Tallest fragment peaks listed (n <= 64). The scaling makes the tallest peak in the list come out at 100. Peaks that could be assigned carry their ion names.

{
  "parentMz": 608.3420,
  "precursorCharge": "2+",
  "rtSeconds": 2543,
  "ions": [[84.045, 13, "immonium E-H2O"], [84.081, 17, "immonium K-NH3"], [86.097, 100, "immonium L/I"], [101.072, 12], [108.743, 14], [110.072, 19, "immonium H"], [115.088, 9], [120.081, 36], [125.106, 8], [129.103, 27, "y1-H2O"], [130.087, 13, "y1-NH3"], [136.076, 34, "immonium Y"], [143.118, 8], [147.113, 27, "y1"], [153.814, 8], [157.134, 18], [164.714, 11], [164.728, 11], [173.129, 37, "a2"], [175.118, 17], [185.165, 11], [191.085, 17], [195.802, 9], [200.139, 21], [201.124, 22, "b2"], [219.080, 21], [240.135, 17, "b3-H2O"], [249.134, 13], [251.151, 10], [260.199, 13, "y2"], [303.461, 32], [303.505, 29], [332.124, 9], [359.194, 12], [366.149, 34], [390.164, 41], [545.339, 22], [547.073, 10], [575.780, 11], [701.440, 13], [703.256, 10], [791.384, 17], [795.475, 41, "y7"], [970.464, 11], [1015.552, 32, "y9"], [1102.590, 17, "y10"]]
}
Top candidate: LSGYGVELHLK
Posterior probability: 0.98
Molecular formula: C56H90N14O16; Theoretical neutral mass: 1214.6659 Da; Precursor mass error: +2.9 ppm; Intensity explained: 46%; From protein: UDP-glucose:glycoprotein glucosyltransferase (Uggt, Q09332); Species: Drosophila melanogaster; Residues whose order the peaks leave open: G3-Y4, G5-H9

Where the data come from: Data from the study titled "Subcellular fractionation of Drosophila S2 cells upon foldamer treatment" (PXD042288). The sample originates from Drosophila melanogaster. Sample details: material: cultured cells; medium: Schneider's Drosophila medium; time: 48 h. Peptides were generated by digestion with trypsin. For these measurements the instrument was Q Exactive HF and fragmentation was done by HCD.